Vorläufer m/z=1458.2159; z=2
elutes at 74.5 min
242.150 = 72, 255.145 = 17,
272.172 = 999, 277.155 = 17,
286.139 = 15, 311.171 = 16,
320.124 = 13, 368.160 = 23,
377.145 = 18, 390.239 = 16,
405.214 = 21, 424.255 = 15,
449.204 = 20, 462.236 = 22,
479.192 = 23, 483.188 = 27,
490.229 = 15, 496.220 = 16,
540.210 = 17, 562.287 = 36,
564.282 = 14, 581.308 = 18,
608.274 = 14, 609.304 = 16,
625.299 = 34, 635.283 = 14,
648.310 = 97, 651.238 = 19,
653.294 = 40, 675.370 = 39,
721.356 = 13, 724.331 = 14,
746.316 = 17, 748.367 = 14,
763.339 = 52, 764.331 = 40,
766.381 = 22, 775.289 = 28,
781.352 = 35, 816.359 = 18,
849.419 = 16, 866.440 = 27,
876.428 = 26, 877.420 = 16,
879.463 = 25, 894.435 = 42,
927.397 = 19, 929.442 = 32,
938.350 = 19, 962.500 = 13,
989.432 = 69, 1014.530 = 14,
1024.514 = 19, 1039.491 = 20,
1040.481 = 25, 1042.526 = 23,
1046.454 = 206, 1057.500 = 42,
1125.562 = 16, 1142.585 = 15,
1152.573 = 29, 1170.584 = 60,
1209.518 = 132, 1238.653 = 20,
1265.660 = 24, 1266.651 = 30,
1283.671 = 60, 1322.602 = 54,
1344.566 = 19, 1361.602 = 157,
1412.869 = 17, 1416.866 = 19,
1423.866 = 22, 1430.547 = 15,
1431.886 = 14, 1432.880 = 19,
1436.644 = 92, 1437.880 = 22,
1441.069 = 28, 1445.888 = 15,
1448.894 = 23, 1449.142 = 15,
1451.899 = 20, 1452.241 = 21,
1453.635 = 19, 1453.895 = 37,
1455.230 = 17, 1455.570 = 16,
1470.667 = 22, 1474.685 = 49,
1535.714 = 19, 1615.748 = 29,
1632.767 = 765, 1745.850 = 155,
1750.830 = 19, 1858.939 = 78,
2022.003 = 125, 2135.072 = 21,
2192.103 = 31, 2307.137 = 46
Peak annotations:
- 272.172: y2 +PR
- 648.310: y5 +NFD
- 763.339: y6 +D
- 989.432: y8 +PE
- 1046.454: y9 +G
- 1209.518: y10 +Y
- 1322.602: y11 +L
- 1436.644: y12 +N
- 1535.714: y13 +V
- 1632.767: y14 +P
- 1745.850: y15 +L
- 1858.939: y16 +L
- 2022.003: y17 +Y
- 2135.072: y18 +I
- 2192.103: y19 +G
- 2307.137: y20 +N[+0.9840]
- 242.150: b2 +LQ
- 405.214: b3 +Y
- 462.236: b4 +G
- 609.304: b5 +F
- 724.331: b6 +N[+0.9840]
- 781.352: b7 +G
- 894.435: b8 +I
- 1057.500: b9 +Y
- 1170.584: b10 +L
- 1283.671: b11 +L
- 255.145: y2-NH3
- 746.316: y6-NH3
- 1615.748: y14-NH3
- 764.331: b7-NH3
- 876.428: b8-H2O
- 1039.491: b9-H2O
- 1040.481: b9-NH3
- 1152.573: b10-H2O
- 1265.660: b11-H2O
- 1266.651: b11-NH3
- 581.308: a5
- 866.440: a8
- 1142.585: a10
- 277.155: int IY
- 286.139: int N[+0.9840]GI
- 311.171: int PVN
- 320.124: int GFN[+0.9840]
- 368.160: int YGF
- 377.145: int DNF
- 390.239: int IYL
- 424.255: int LPVN
- 449.204: int N[+0.9840]GIY
- 483.188: int YGFN[+0.9840]
- 496.220: int QYGF
Best match: LQYGFN[+0.9840]GIYLLPVNLYGPEDNFDPR
Probability correct: 0.99
Formula: C137H195N31O40; Calculated monoisotopic mass: 2914.4178 Da; Intensity explained: 76%; Backbone bonds with an ion: 19 of 24; Protein match: GDP-L-fucose synthase (fcl, P72585); Organism: Synechocystis sp.; Observed mass: 2914.417 Da; Residues the ladder does not order: L1-Q2, P18-E19, N21-D23, P24-R25

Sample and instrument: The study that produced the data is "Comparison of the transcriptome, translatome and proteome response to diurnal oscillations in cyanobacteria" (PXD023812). Derived from Synechocystis sp. PCC 6803 substr. GT-I. The study asks why oscillating transcription under day-night cycles does not translate into oscillating protein levels in cyanobacteria. Synechocystis sp. PCC 6803 was grown in a turbidostat photobioreactor under an artificial sinusoidal day-night light regime and sampled at five diurnal time points in duplicate. The runs are the shotgun proteomics layer of a transcriptome, translatome and proteome comparison. Experimental condition: strain: PCC 6803 substrain GT-I; material: cells; medium: BG-11; setting: turbidostat photobioreactor, artificial day-night light regime, 7% CO2. Proteolysis was carried out with trypsin. Fragmentation: HCD; instrument: Q Exactive HF.